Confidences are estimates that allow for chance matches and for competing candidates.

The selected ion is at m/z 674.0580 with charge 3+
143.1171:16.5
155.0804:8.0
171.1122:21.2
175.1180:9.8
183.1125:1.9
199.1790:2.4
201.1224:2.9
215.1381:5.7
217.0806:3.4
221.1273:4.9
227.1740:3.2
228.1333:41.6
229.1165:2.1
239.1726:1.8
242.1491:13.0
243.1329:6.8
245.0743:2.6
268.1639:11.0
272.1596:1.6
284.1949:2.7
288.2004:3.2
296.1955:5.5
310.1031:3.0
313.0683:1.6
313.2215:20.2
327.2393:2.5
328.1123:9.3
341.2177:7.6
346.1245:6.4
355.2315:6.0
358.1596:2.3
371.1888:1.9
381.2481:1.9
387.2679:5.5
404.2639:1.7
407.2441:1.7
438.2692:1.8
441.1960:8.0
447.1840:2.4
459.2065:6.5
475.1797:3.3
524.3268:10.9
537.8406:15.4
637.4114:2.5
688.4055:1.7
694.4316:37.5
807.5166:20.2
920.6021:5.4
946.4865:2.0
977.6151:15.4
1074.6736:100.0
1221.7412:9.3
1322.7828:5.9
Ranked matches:
- VAGLLEDTFPGLLGLHVLR | near certain, 99%
Elemental formula: C94H154N24O25 | Calculated monoisotopic mass: 2019.1517 Da | Share of listed intensity explained: 90% | Backbone bonds with an ion: 15 of 18 | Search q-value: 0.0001 | Observed mass: 2019.152 Da
Peak annotations: a2+ = 143.1171, internal-PG = 155.0804, b2+ = 171.1122, y1+ = 175.1180, internal-LL-CO = 199.1790, internal-LE-CO = 215.1381, internal-DT = 217.0806, internal-LL = 227.1740, b3+ = 228.1333, internal-AGL = 242.1491, internal-LE = 243.1329, internal-ED = 245.0743, internal-PGL = 268.1639, internal-GLL = 284.1949, y2+ = 288.2004, a4+ = 313.2215, internal-EDT-H2O = 328.1123, b4+ = 341.2177, internal-EDT = 346.1245, internal-AGLL = 355.2315, internal-LED = 358.1596, internal-PGLL = 381.2481, y3+ = 387.2679, y7++ = 404.2639, internal-PGLLG = 438.2692, internal-LEDT = 459.2065, y4+ = 524.3268, y10++ = 537.8406, y5+ = 637.4114, y6+ = 694.4316, y7+ = 807.5166, y8+ = 920.6021, b9+ = 946.4865, y9+ = 977.6151, y10+ = 1074.6736, y11+ = 1221.7412, y12+ = 1322.7828

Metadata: Protease for the digest: trypsin. MS/MS acquired on Q Exactive Plus.